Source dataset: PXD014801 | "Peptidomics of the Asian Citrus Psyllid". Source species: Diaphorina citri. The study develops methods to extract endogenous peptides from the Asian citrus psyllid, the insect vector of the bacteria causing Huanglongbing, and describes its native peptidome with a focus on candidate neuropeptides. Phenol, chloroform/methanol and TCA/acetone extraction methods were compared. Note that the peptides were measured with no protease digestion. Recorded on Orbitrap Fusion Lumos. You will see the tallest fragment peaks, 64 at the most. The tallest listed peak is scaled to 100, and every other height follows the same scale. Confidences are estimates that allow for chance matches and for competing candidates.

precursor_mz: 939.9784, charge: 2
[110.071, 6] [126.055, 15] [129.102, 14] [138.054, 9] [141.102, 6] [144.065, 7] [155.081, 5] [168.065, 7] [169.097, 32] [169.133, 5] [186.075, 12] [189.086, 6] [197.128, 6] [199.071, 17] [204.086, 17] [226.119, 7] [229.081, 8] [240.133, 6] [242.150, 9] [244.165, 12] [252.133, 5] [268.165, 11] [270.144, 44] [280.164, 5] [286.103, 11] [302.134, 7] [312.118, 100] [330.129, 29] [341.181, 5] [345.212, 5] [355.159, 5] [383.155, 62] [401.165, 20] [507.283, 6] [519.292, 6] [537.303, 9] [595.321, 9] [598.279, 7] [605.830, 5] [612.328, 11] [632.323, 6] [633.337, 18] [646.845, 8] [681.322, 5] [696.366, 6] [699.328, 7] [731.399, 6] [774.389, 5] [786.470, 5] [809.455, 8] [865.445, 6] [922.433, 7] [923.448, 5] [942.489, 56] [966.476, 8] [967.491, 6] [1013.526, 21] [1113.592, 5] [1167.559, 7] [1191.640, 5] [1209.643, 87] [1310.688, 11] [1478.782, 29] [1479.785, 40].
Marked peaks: 244.165 y2; 345.212 y3; 632.323 y6; 942.489 y10; 1013.526 y11; 1209.643 y13; 1310.688 y14; 1478.782 y16; 229.081 b2; 330.129 b3; 401.165 b4; 129.102 y1-H2O; 1191.640 y13-H2O; 646.845 y14-H2O(2+); 312.118 b3-H2O; 383.155 b4-H2O; 302.134 a3; 141.102 int(AP-CO); 169.097 int(AP); 169.133 int(PV-CO); 197.128 int(PV); 240.133 int(APA); 252.133 int(TAP-H2O); 268.165 int(PVA); 270.144 int(TAP); 341.181 int(TAPA); 537.303 int(PATPVA); 1479.785 y16 M+1
Plausible peptides:
1. [Acetyl]-ADTAPATPVAPAAASAETPK 99%
PTMs: acetylation on the N-terminus; Chemical formula: C81H131N21O30; Monoisotopic mass: 1877.9371 Da; Precursor error: +2.8 ppm; Cleavages seen: 10 of 19; Protein match: Histone H1-like (LOC103518306, A0A1S3DH05); Position in protein: 2-21; Organism: Diaphorina citri; Measured neutral mass: 1877.942 Da